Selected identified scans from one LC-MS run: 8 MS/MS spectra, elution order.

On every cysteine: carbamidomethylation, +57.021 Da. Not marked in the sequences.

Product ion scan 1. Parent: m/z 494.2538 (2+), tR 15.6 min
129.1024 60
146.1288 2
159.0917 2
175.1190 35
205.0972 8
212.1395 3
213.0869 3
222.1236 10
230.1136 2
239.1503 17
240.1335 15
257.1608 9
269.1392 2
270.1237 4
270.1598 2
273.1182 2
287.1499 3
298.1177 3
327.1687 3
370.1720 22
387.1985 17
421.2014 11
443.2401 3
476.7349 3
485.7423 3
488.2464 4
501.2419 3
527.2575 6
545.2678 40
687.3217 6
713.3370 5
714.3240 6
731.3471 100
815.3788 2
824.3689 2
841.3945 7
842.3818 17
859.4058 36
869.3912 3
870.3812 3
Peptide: KQWGTPDR, 99%
Modified residues: none
Chemical formula: C43H66N14O13
Monoisotopic mass: 986.4934 Da
Residues the ladder does not order: P6-D7
Matched peaks:
129.1024 60 n/a
146.1288 2 n/a
159.0917 2 imm. W
175.1190 35 y1
205.0972 8 n/a
212.1395 3 n/a
213.0869 3 int PD
222.1236 10 n/a
230.1136 2 n/a
239.1503 17 b2-H2O
240.1335 15 b2-NH3
257.1608 9 b2
269.1392 2 n/a
270.1237 4 n/a
270.1598 2 n/a
273.1182 2 y2-NH3
287.1499 3 n/a
298.1177 3 n/a
327.1687 3 n/a
370.1720 22 y3-NH3
387.1985 17 y3
421.2014 11 y7-H2O(2+)
443.2401 3 b3
476.7349 3 n/a
485.7423 3 p-NH3(2+)
488.2464 4 y4
501.2419 3 n/a
527.2575 6 y5-H2O
545.2678 40 y5
687.3217 6 n/a
713.3370 5 y6-H2O
714.3240 6 y6-NH3
731.3471 100 y6
815.3788 2 n/a
824.3689 2 n/a
841.3945 7 y7-H2O
842.3818 17 y7-NH3
859.4058 36 y7
869.3912 3 n/a
870.3812 3 n/a

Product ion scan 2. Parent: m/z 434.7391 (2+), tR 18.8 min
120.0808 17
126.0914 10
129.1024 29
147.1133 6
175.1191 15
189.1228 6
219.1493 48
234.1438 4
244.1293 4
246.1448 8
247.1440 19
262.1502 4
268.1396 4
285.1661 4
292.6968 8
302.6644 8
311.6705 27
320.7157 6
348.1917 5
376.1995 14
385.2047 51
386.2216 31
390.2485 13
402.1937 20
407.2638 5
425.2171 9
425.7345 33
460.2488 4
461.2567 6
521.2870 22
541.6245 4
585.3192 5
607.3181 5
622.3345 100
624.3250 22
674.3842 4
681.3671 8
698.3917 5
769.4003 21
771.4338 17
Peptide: VFTMKSR, 99%
Modified residues: none
Chemical formula: C38H65N11O10S
Monoisotopic mass: 867.4637 Da
Residues the ladder does not order: none
Matched peaks:
120.0808 17 imm. F
126.0914 10 n/a
129.1024 29 n/a
147.1133 6 n/a
175.1191 15 y1
189.1228 6 n/a
219.1493 48 a2
234.1438 4 n/a
244.1293 4 n/a
246.1448 8 n/a
247.1440 19 b2
262.1502 4 y2
268.1396 4 n/a
285.1661 4 n/a
292.6968 8 n/a
302.6644 8 y5-H2O(2+)
311.6705 27 y5(2+)
320.7157 6 n/a
348.1917 5 b3
376.1995 14 y6-H2O(2+)
385.2047 51 y6(2+)
386.2216 31 n/a
390.2485 13 y3
402.1937 20 n/a
407.2638 5 n/a
425.2171 9 n/a
425.7345 33 p-H2O(2+)
460.2488 4 n/a
461.2567 6 n/a
521.2870 22 y4
541.6245 4 n/a
585.3192 5 n/a
607.3181 5 n/a
622.3345 100 y5
624.3250 22 n/a
674.3842 4 n/a
681.3671 8 n/a
698.3917 5 n/a
769.4003 21 y6
771.4338 17 n/a

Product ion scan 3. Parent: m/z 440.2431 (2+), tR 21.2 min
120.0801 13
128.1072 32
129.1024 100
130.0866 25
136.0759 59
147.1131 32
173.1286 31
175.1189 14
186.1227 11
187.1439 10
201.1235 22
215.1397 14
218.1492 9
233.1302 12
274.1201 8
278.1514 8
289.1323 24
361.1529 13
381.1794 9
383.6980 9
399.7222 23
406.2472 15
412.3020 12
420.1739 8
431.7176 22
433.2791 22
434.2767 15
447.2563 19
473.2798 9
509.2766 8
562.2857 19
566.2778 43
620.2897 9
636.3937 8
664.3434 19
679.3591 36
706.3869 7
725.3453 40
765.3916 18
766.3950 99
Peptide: ISICKMK, 99%
Modified residues: only the fixed ones
Chemical formula: C37H70N10O10S2
Monoisotopic mass: 878.4718 Da
Residues the ladder does not order: none
Matched peaks:
120.0801 13 n/a
128.1072 32 n/a
129.1024 100 y1-H2O
130.0866 25 y1-NH3
136.0759 59 n/a
147.1131 32 y1
173.1286 31 a2
175.1189 14 n/a
186.1227 11 n/a
187.1439 10 n/a
201.1235 22 b2
215.1397 14 n/a
218.1492 9 n/a
233.1302 12 n/a
274.1201 8 n/a
278.1514 8 y2
289.1323 24 n/a
361.1529 13 int SIC
381.1794 9 n/a
383.6980 9 y6(2+)
399.7222 23 n/a
406.2472 15 y3
412.3020 12 n/a
420.1739 8 int CKM
431.7176 22 n/a
433.2791 22 n/a
434.2767 15 n/a
447.2563 19 n/a
473.2798 9 n/a
509.2766 8 n/a
562.2857 19 n/a
566.2778 43 y4
620.2897 9 n/a
636.3937 8 n/a
664.3434 19 n/a
679.3591 36 y5
706.3869 7 n/a
725.3453 40 n/a
765.3916 18 n/a
766.3950 99 y6

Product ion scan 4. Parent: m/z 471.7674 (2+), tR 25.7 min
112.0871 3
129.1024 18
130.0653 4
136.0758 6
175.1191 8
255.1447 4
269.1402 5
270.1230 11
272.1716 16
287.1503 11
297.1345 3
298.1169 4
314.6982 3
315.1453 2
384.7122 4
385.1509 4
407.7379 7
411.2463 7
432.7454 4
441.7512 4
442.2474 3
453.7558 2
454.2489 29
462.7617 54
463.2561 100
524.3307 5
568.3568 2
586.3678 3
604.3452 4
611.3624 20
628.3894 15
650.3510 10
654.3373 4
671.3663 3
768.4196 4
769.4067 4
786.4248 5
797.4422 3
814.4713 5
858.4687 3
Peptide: QWSLRPR, 90%
Modified residues: none
Chemical formula: C42H67N15O10
Monoisotopic mass: 941.5195 Da
Residues the ladder does not order: S3-R5
Matched peaks:
112.0871 3 imm. R-NH3
129.1024 18 n/a
130.0653 4 n/a
136.0758 6 n/a
175.1191 8 y1
255.1447 4 y2-NH3
269.1402 5 n/a
270.1230 11 n/a
272.1716 16 y2
287.1503 11 a2
297.1345 3 b2-H2O
298.1169 4 b2-NH3
314.6982 3 y5(2+)
315.1453 2 b2
384.7122 4 b6(2+)
385.1509 4 b3-NH3
407.7379 7 y6(2+)
411.2463 7 y3-NH3
432.7454 4 n/a
441.7512 4 n/a
442.2474 3 n/a
453.7558 2 n/a
454.2489 29 n/a
462.7617 54 p-H2O(2+)
463.2561 100 p-NH3(2+)
524.3307 5 y4-NH3
568.3568 2 n/a
586.3678 3 n/a
604.3452 4 n/a
611.3624 20 y5-NH3
628.3894 15 y5
650.3510 10 n/a
654.3373 4 b5-NH3
671.3663 3 b5
768.4196 4 b6
769.4067 4 n/a
786.4248 5 n/a
797.4422 3 y6-NH3
814.4713 5 y6
858.4687 3 n/a

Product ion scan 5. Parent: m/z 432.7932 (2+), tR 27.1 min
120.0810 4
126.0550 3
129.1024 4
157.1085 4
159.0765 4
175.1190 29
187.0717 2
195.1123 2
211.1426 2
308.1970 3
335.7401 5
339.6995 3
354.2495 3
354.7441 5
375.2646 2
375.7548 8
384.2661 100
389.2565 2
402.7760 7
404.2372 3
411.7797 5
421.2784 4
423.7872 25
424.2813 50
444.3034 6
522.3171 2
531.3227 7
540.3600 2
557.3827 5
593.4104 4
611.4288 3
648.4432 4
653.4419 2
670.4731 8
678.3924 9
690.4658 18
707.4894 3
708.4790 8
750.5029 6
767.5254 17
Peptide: PPLLLRR, 98%
Modified residues: none
Chemical formula: C40H73N13O8
Monoisotopic mass: 863.5705 Da
Residues the ladder does not order: L5-R6
Matched peaks:
120.0810 4 n/a
126.0550 3 n/a
129.1024 4 n/a
157.1085 4 y1-H2O
159.0765 4 n/a
175.1190 29 y1
187.0717 2 n/a
195.1123 2 b2
211.1426 2 int PL
308.1970 3 b3
335.7401 5 y5(2+)
339.6995 3 n/a
354.2495 3 n/a
354.7441 5 n/a
375.2646 2 n/a
375.7548 8 y6-NH3(2+)
384.2661 100 y6(2+)
389.2565 2 n/a
402.7760 7 n/a
404.2372 3 n/a
411.7797 5 n/a
421.2784 4 b4
423.7872 25 p-H2O(2+)
424.2813 50 p-NH3(2+)
444.3034 6 y3
522.3171 2 n/a
531.3227 7 n/a
540.3600 2 y4-NH3
557.3827 5 y4
593.4104 4 int PLLLR
611.4288 3 n/a
648.4432 4 n/a
653.4419 2 y5-NH3
670.4731 8 y5
678.3924 9 n/a
690.4658 18 b6
707.4894 3 n/a
708.4790 8 n/a
750.5029 6 y6-NH3
767.5254 17 y6

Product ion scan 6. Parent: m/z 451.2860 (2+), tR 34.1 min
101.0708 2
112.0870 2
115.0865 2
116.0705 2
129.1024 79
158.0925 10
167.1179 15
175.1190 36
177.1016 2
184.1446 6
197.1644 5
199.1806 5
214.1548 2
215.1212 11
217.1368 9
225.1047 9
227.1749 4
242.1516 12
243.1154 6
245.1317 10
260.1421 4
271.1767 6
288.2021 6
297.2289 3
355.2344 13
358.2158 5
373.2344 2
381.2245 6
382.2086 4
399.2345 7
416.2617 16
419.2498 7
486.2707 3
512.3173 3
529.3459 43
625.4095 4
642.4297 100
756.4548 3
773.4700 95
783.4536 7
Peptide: KMLLQLR, 99%
Modified residues: none
Chemical formula: C40H76N12O9S
Monoisotopic mass: 900.5579 Da
Residues the ladder does not order: none
Matched peaks:
101.0708 2 imm. Q
112.0870 2 imm. R-NH3
115.0865 2 n/a
116.0705 2 n/a
129.1024 79 n/a
158.0925 10 y1-NH3
167.1179 15 n/a
175.1190 36 y1
177.1016 2 n/a
184.1446 6 n/a
197.1644 5 n/a
199.1806 5 int LL-CO
214.1548 2 int LQ-CO
215.1212 11 n/a
217.1368 9 int ML-CO
225.1047 9 n/a
227.1749 4 int LL
242.1516 12 int LQ
243.1154 6 b2-NH3
245.1317 10 int ML
260.1421 4 b2
271.1767 6 y2-NH3
288.2021 6 y2
297.2289 3 n/a
355.2344 13 int LLQ
358.2158 5 int MLL
373.2344 2 n/a
381.2245 6 n/a
382.2086 4 n/a
399.2345 7 y3-NH3
416.2617 16 y3
419.2498 7 n/a
486.2707 3 int MLLQ
512.3173 3 y4-NH3
529.3459 43 y4
625.4095 4 y5-NH3
642.4297 100 y5
756.4548 3 n/a
773.4700 95 y6
783.4536 7 n/a

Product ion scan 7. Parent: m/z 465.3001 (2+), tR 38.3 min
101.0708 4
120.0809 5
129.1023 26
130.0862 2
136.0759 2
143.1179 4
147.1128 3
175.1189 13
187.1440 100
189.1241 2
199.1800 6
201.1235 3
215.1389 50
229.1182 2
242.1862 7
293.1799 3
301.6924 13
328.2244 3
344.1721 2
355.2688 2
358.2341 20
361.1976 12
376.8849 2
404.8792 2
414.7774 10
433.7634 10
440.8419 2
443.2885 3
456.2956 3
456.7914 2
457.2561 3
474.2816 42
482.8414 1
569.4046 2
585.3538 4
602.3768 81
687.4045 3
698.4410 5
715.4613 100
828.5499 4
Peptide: TLIKLWR, 99%
Modified residues: none
Chemical formula: C45H76N12O9
Monoisotopic mass: 928.5858 Da
Residues the ladder does not order: none
Matched peaks:
101.0708 4 n/a
120.0809 5 n/a
129.1023 26 n/a
130.0862 2 n/a
136.0759 2 n/a
143.1179 4 n/a
147.1128 3 n/a
175.1189 13 y1
187.1440 100 a2
189.1241 2 n/a
199.1800 6 n/a
201.1235 3 n/a
215.1389 50 b2
229.1182 2 n/a
242.1862 7 int IK
293.1799 3 y4-NH3(2+)
301.6924 13 y4(2+)
328.2244 3 b3
344.1721 2 y2-NH3
355.2688 2 int LIK
358.2341 20 y5(2+)
361.1976 12 y2
376.8849 2 n/a
404.8792 2 n/a
414.7774 10 y6(2+)
433.7634 10 n/a
440.8419 2 n/a
443.2885 3 n/a
456.2956 3 p-H2O(2+)
456.7914 2 p-NH3(2+)
457.2561 3 y3-NH3
474.2816 42 y3
482.8414 1 n/a
569.4046 2 b5
585.3538 4 y4-NH3
602.3768 81 y4
687.4045 3 n/a
698.4410 5 y5-NH3
715.4613 100 y5
828.5499 4 y6

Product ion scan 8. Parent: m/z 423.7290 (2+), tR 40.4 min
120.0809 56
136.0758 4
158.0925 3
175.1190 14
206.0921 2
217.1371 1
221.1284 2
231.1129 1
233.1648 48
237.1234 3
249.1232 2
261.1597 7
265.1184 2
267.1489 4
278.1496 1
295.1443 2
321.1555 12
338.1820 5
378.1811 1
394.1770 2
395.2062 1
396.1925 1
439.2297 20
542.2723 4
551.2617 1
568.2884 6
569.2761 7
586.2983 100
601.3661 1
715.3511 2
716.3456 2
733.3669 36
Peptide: LFFTYR, 99%
Modified residues: none
Chemical formula: C43H59N9O9
Monoisotopic mass: 845.4436 Da
Residues the ladder does not order: none
Matched peaks:
120.0809 56 imm. F
136.0758 4 imm. Y
158.0925 3 y1-NH3
175.1190 14 y1
206.0921 2 n/a
217.1371 1 n/a
221.1284 2 int FT-CO
231.1129 1 int FT-H2O
233.1648 48 a2
237.1234 3 int TY-CO
249.1232 2 int FT
261.1597 7 b2
265.1184 2 int TY
267.1489 4 int FF-CO
278.1496 1 n/a
295.1443 2 int FF
321.1555 12 y2-NH3
338.1820 5 y2
378.1811 1 int FFT-H2O
394.1770 2 n/a
395.2062 1 n/a
396.1925 1 int FFT
439.2297 20 y3
542.2723 4 n/a
551.2617 1 n/a
568.2884 6 y4-H2O
569.2761 7 y4-NH3
586.2983 100 y4
601.3661 1 n/a
715.3511 2 y5-H2O
716.3456 2 y5-NH3
733.3669 36 y5

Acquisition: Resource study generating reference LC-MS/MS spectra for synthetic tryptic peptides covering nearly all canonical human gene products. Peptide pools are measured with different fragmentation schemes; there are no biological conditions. Pools of synthetic human tryptic peptides analysed by 1 h LC-MS/MS on an Orbitrap Fusion ETD with multiple fragmentation schemes (three HCD scans, or two ion trap plus two HCD scans). Experimental condition: run type: standard. The peptide ions were fragmented by HCD. Material: synthetic peptides.